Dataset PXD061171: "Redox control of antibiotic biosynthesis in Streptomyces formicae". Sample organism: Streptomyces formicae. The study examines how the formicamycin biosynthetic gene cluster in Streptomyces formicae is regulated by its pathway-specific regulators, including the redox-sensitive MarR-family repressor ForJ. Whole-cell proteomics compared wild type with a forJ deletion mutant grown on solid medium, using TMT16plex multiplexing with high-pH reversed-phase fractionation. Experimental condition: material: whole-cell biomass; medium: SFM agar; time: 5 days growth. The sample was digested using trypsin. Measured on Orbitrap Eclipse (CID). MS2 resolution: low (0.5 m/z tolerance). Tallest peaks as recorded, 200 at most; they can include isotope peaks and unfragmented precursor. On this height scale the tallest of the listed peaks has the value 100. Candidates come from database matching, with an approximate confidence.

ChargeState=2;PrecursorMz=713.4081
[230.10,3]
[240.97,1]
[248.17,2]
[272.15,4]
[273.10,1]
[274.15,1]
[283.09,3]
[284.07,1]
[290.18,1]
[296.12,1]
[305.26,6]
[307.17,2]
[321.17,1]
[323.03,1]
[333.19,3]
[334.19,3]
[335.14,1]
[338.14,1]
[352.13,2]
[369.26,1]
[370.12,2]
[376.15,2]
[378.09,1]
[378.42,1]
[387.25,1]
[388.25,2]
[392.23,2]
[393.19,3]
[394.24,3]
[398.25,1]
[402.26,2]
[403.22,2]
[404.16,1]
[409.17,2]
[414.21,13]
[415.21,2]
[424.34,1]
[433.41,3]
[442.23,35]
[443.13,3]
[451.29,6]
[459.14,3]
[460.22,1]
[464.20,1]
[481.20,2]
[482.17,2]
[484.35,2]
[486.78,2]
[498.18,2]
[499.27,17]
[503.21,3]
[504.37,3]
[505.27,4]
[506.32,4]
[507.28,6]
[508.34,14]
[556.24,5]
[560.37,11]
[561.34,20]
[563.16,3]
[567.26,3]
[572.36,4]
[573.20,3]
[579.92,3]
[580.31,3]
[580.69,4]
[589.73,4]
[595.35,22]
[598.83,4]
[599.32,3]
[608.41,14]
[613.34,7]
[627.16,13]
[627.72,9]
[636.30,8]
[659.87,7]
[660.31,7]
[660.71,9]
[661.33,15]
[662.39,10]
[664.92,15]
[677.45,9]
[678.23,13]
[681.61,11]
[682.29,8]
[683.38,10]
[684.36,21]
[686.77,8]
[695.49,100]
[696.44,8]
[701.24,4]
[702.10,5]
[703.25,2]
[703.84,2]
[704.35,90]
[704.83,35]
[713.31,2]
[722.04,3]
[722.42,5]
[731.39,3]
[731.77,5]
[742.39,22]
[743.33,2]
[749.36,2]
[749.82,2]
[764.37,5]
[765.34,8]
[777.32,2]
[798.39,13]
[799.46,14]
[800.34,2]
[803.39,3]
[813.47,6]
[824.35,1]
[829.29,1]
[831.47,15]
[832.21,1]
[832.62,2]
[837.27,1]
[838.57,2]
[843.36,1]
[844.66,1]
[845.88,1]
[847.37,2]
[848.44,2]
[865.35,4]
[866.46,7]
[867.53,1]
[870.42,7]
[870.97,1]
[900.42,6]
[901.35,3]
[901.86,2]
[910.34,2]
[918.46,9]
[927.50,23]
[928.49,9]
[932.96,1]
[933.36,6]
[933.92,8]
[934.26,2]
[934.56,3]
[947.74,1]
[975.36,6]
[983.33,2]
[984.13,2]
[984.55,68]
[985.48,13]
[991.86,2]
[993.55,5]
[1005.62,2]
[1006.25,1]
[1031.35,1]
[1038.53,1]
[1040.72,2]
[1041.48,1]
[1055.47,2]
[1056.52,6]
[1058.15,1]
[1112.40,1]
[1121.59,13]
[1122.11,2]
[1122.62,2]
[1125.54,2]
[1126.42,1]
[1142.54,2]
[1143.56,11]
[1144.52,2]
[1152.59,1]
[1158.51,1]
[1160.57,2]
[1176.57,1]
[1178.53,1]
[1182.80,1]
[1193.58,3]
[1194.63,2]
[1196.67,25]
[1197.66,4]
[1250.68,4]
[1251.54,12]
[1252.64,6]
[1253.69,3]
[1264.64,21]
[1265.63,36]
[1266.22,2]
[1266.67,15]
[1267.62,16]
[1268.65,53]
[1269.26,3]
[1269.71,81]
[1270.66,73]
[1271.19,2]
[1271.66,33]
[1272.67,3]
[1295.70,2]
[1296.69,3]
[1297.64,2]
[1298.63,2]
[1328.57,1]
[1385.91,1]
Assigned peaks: 451.29 -> y1 +K(+304.21) | 508.34 -> y2 +G | 595.35 -> y3 +S | 742.39 -> y4 +F | 870.42 -> y6 +GA | 927.50 -> y7 +G | 984.55 -> y8 +G | 442.23 -> b1 +(+304.21)-H | 499.27 -> b2 +G | 556.24 -> b3 +G | 613.34 -> b4 +G | 684.36 -> b5 +A | 831.47 -> b6 +F | 918.46 -> b7 +S | 900.42 -> b7-H2O | 414.21 -> a1 | 803.39 -> a6 | 704.35 -> p-H2O^2 | 443.13 -> b1 M+1 | 743.33 -> y4 M+1 | 901.35 -> b7-H2O M+1 | 928.49 -> y7 M+1 | 985.48 -> y8 M+1
Peptide call: (+304.21)-HGGGAFSGK(+304.21) (99%)
Modifications: a TMTpro tag on the N-terminus and a TMTpro tag on K9
Calculated mass: 1424.8021 Da
Cleavages seen: 8 of 8
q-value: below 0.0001
Species: Streptomyces formicae
Measured neutral mass: 1424.802 Da
Order not shown by the fragments: none